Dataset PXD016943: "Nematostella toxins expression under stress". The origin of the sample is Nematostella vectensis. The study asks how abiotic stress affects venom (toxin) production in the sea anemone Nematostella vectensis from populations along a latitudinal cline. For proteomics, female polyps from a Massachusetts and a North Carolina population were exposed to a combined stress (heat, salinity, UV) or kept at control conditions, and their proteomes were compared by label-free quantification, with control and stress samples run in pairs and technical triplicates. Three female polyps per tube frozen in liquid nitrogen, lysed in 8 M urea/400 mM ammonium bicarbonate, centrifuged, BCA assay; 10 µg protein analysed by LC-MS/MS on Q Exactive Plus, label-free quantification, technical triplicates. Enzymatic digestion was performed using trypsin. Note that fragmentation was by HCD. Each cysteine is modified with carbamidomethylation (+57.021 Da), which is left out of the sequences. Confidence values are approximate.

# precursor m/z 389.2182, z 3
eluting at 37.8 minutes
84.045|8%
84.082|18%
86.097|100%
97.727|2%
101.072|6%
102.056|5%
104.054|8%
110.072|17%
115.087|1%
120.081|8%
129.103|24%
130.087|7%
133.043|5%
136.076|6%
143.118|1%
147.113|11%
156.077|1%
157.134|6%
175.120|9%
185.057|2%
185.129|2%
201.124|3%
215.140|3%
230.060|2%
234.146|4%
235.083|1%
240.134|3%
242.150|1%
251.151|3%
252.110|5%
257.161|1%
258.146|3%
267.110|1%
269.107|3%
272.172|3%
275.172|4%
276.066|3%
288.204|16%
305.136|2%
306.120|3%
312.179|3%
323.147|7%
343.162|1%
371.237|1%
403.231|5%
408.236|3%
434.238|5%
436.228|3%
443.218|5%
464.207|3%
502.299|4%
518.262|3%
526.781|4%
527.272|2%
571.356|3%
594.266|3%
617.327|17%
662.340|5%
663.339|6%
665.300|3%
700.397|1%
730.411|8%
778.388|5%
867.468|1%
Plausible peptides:
1. LANHLGGDIQK (very high, 99%)
Formula: C50H84N16O16; Theoretical neutral mass: 1164.6251 Da; Precursor mass error: +6.6 ppm; Explained intensity: 66%; Cleavages seen: 8 of 10; Protein match: Transgelin (NEMVEDRAFT_v1g195118, A7T059); Residues: 45-55; Taxon: Nematostella vectensis; Order taken from the database: G6-D8
Fragment ions:
84.045|8% Q-NH3 immonium
84.082|18% K-NH3 immonium
86.097|100% L/I immonium
97.727|2% unassigned
101.072|6% Q immonium
102.056|5% unassigned
104.054|8% unassigned
110.072|17% H immonium
115.087|1% unassigned
120.081|8% unassigned
129.103|24% y1-H2O
130.087|7% y1-NH3
133.043|5% unassigned
136.076|6% unassigned
143.118|1% unassigned
147.113|11% y1
156.077|1% unassigned
157.134|6% a2
175.120|9% unassigned
185.057|2% unassigned
185.129|2% b2
201.124|3% unassigned
215.140|3% unassigned
230.060|2% unassigned
234.146|4% unassigned
235.083|1% unassigned
240.134|3% unassigned
242.150|1% int IQ
251.151|3% int HL
252.110|5% int NH
257.161|1% y2-H2O
258.146|3% y2-NH3
267.110|1% unassigned
269.107|3% unassigned
272.172|3% unassigned
275.172|4% y2
276.066|3% unassigned
288.204|16% unassigned
305.136|2% unassigned
306.120|3% unassigned
312.179|3% unassigned
323.147|7% int ANH
343.162|1% int LGGD
371.237|1% unassigned
403.231|5% unassigned
408.236|3% a4
434.238|5% y8²⁺
436.228|3% b4
443.218|5% unassigned
464.207|3% unassigned
502.299|4% unassigned
518.262|3% y10-NH3²⁺
526.781|4% y10²⁺
527.272|2% unassigned
571.356|3% unassigned
594.266|3% unassigned
617.327|17% y6
662.340|5% unassigned
663.339|6% unassigned
665.300|3% unassigned
700.397|1% unassigned
730.411|8% y7
778.388|5% b8
867.468|1% y8